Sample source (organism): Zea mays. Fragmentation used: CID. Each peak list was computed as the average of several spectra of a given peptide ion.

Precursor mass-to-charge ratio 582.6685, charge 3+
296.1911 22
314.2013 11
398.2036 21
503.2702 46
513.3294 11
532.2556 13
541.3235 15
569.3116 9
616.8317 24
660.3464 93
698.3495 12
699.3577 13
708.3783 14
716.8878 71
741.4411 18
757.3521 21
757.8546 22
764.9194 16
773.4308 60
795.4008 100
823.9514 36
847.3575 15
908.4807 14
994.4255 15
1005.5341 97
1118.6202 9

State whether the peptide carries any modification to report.
Negative.

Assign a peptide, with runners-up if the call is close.
#1 VTLLSNLPLPEEHKR [confident]

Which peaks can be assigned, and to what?
569.3116 is y4, 698.3495 is y5, 795.4008 is y6, 398.2036 is y6^2, 908.4807 is y7, 1005.5341 is y8, 503.2702 is y8^2, 1118.6202 is y9, 616.8317 is y10^2, 660.3464 is y11^2, 716.8878 is y12^2, 773.4308 is y13^2, 823.9514 is y14^2, 314.2013 is b3, 741.4411 is b7, 708.3783 is y12-NH3^2, 764.9194 is y13-NH3^2, 296.1911 is b3-H2O

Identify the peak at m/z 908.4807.
At m/z 908.4807 the ion is y7, which denotes the last 7 residues (LPEEHKR), charge 1+.

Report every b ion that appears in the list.
b3 and b7.

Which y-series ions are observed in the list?
y4, y5, y6, y7, y8, y9, y10, y11, y12, y13 and y14.

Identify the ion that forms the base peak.
m/z: 795.4008 | Ion: y6 | Description: the last 6 residues (PEEHKR), charge 1+